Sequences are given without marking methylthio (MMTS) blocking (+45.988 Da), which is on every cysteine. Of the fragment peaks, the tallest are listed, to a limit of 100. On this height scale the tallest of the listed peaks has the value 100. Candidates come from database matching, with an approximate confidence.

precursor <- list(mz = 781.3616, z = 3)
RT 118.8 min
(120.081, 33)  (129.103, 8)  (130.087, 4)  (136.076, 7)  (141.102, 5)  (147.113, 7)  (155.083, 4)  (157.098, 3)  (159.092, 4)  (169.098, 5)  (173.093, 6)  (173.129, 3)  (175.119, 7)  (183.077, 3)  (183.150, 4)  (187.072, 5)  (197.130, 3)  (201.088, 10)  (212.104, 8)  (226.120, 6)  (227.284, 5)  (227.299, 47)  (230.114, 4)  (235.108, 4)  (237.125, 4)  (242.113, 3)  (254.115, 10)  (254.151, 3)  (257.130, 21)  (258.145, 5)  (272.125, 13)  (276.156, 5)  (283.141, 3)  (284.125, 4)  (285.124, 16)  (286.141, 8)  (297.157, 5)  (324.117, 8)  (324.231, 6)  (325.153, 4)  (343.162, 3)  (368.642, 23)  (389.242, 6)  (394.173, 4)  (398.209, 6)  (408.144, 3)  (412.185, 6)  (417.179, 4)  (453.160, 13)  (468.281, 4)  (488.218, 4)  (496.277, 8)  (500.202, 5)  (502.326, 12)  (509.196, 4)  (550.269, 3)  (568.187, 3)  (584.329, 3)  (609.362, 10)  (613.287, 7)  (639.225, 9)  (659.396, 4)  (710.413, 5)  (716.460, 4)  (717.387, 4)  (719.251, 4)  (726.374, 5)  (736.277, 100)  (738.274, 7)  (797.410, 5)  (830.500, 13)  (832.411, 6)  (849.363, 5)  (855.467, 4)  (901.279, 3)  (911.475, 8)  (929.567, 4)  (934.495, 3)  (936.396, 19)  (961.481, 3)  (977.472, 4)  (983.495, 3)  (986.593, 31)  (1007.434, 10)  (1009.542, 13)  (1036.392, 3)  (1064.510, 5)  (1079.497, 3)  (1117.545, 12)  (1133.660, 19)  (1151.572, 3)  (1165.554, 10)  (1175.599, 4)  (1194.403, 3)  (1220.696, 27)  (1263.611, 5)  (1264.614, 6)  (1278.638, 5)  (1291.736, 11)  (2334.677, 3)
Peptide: VGEPILTYEDFAASLPADECR
Probability: 0.99
Modified residues: only the fixed ones
Molecular formula: C102H156N24O35S2
Theoretical neutral mass: 2341.0606 Da
Matched intensity: 41%
Cleavages seen: 16 of 20
Measured neutral mass: 2341.063 Da
Order taken from the database: V1-G2, P4-I5, Y8-D10
Peak assignments: 736.277 y6, 120.081 imm. F, 368.642 y6²⁺, 936.396 y8, 453.160 y3, 1117.545 b10, 609.362 b6, 1007.434 y9, 639.225 y5, 212.104 AAS-H2O internal, 496.277 b5, 286.141 b3, 129.103 a2, 324.117 y2, 136.076 imm. Y, 175.119 y1, 324.231 PIL internal, 1264.614 b11, 710.413 b7, 258.145 a3, 849.363 y7, 719.251 y6-NH3, 230.114 AAS internal, 468.281 a5, 284.125 GEP internal, 855.467 b8-H2O, 717.387 PILTYE internal, 568.187 y4, 157.098 b2, 408.144 YED internal

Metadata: The sample was sourced from Arabidopsis thaliana. Experimental condition: strain: Col-0; material: seedlings, 7-day-old; extract: streptavidin pull-down of biotinylated proteins, on-bead trypsin digest. Proteins were cut into peptides with trypsin. Data were collected with HCD fragmentation on Orbitrap Exploris 480.